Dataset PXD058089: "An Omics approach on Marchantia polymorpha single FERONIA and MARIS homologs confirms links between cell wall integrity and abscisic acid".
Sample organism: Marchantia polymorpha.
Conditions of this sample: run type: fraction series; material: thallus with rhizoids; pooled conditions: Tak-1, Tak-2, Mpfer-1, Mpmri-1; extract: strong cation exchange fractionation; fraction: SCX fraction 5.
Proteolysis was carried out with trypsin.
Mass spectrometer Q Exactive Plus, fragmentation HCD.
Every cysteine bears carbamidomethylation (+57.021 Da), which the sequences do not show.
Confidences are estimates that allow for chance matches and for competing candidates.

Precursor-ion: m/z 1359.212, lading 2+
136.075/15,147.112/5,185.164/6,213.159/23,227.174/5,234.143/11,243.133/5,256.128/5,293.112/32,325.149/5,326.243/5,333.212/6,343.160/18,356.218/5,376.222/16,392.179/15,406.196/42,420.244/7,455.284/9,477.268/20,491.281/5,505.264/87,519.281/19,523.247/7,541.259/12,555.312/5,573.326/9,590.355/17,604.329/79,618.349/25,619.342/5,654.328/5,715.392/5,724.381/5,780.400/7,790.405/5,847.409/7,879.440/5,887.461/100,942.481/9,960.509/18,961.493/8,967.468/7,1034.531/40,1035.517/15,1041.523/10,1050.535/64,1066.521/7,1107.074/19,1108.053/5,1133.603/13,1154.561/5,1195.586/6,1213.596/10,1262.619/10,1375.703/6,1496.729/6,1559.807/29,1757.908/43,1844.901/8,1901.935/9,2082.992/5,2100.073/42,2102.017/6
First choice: LVYELPTGSPTPSLEVFPWPSSVSK, 99%
PTMs: none
Elemental formula: C128H193N27O38
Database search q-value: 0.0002
Source protein: Phthiocerol/phthiodiolone dimycocerosyl transferase C-terminal domain-containing protein (AXG93_1080s1000, A0A176W3S9)
Position in protein: 67-91
Species: Marchantia polymorpha
Precursor neutral mass: 2716.409 Da
Identified fragments: 136.075 (Y immonium) | 147.112 (y1) | 185.164 (a2) | 213.159 (b2) | 234.143 (y2) | 243.133 (internal-EL) | 256.128 (internal-PTG) | 293.112 (internal-YE) | 333.212 (y3) | 343.160 (internal-PTGS) | 376.222 (b3) | 392.179 (internal-VYE) | 406.196 (internal-YEL) | 420.244 (y4) | 477.268 (a4) | 505.264 (b4) | 541.259 (internal-PTGSPT) | 590.355 (a5) | 604.329 (y6) | 618.349 (b5) | 715.392 (b6) | 780.400 (y14²⁺) | 790.405 (y7) | 887.461 (y8) | 942.481 (b9-H2O) | 960.509 (b9) | 1034.531 (y9) | 1041.523 (y20-H2O²⁺) | 1050.535 (y20²⁺) | 1107.074 (y21²⁺) | 1133.603 (y10) | 1559.807 (y14) | 1757.908 (y16) | 2100.073 (y20)